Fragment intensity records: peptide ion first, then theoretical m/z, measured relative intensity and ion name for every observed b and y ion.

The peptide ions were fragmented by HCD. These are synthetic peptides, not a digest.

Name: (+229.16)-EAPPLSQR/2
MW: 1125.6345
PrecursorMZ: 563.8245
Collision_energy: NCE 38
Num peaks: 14
175.119 60 y1
303.178 6 y2
349.203 4 y6++
359.213 69 b1
390.210 5 y3
430.250 100 b2
527.303 23 b3
600.346 13 y5
624.355 4 b4
697.399 61 y6
737.440 31 b5
768.436 53 y7
824.472 20 b6
952.530 8 b7

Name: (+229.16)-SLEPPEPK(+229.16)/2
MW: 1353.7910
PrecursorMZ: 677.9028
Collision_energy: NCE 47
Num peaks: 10
317.202 94 b1
376.276 21 y1
398.742 2 y5++
430.286 36 b2
473.328 100 y2
559.329 29 b3
602.371 4 y3
656.382 5 b4
699.424 13 y4
796.477 11 y5

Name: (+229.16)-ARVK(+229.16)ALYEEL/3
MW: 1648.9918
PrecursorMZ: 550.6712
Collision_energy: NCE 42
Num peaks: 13
132.102 100 y1
229.158 25 b2++
261.145 4 y2
301.207 10 b1
457.321 35 b4++
492.840 32 b5++
549.382 65 b6++
556.377 7 b3
630.913 36 b7++
695.435 45 b8++
759.956 10 b9++
913.635 3 b4
1097.756 3 b6

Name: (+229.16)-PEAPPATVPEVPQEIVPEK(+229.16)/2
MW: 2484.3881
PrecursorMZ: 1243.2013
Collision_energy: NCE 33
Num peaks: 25
376.276 21 y1
456.266 45 b2
505.318 2 y2
527.303 57 b3
602.371 100 y3
624.355 12 b4
701.440 18 y4
792.445 11 b6
814.524 6 y5
893.493 24 b7
943.566 3 y6
980.054 7 y16++
992.561 38 b8
1071.625 2 y7
1168.677 27 y8
1218.657 13 b10
1267.746 3 y9
1317.725 21 b11
1493.841 18 y11
1592.910 2 y12
1671.879 2 b14
1784.963 2 b15
1862.047 1 y15
1884.032 3 b16
1959.100 4 y16

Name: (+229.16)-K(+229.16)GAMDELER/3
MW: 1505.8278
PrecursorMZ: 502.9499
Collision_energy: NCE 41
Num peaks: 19
175.119 77 y1
294.218 4 b1++
304.162 4 y2
322.728 5 b2++
358.247 13 b3++
417.246 14 y3
423.767 10 b4++
481.281 100 b5++
545.802 49 b6++
546.288 56 y4
587.428 1 b1
602.344 10 b7++
661.315 7 y5
715.487 2 b3
792.356 5 y6
863.393 3 y7
920.414 15 y8
961.554 5 b5
1090.597 3 b6

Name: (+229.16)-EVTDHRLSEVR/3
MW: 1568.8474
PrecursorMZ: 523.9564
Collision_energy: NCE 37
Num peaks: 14
175.119 15 y1
274.187 25 y2
359.213 7 b1
380.227 2 y6++
448.757 100 y7++
458.281 4 b2
484.262 1 b6++
490.262 2 y4
506.270 1 y8++
559.329 2 b3
603.346 7 y5
648.841 10 b9++
674.356 57 b4
698.375 3 b10++

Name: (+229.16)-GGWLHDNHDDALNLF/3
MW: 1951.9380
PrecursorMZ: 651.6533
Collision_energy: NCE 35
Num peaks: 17
166.086 27 y1
279.170 13 y2
344.213 3 b2
390.721 5 b5++
448.235 5 b6++
505.256 6 b7++
530.292 11 b3
573.786 9 b8++
631.299 24 b9++
643.377 24 b4
688.813 100 b10++
724.331 96 b11++
780.435 5 b5
780.873 19 b12++
837.895 33 b13++
895.462 12 b6
1009.505 7 b7

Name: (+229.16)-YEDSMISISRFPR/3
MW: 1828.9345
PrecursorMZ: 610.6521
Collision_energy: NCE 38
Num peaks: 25
175.119 48 y1
210.124 2 y3++
272.172 20 y2
331.690 7 y5++
388.232 7 y6++
393.234 14 b1
419.240 23 y3
431.748 9 y7++
488.290 9 y8++
522.276 14 b2
553.811 5 y9++
597.327 100 y10++
637.303 70 b3
654.840 16 y11++
662.373 9 y5
719.361 16 y12++
724.335 86 b4
775.457 5 y6
779.892 2 b11++
828.419 25 b12++
855.376 66 b5
862.489 11 y7
968.460 7 b6
975.573 2 y8
1055.492 7 b7

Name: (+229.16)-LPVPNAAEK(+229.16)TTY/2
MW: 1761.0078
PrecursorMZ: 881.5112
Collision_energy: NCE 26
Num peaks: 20
343.254 100 b1
440.307 5 b2
539.375 33 b3
612.327 21 y9++
689.927 8 b9++
710.388 13 y11++
740.450 10 b10++
741.434 8 y4
750.471 2 b5
790.974 12 b11++
821.508 2 b6
870.477 5 y5
892.545 1 b7
941.514 5 y6
1012.551 3 y7
1021.588 3 b8
1126.594 1 y8
1223.647 32 y9
1322.715 2 y10
1419.768 59 y11

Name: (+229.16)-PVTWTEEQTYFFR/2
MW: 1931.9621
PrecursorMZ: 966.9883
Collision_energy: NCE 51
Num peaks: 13
175.119 96 y1
322.187 20 y2
327.223 18 b1
426.291 100 b2
469.256 10 y3
527.339 72 b3
632.319 9 y4
713.418 18 b4
733.367 4 y5
814.466 14 b5
861.425 4 y6
943.509 13 b6
1072.551 5 b7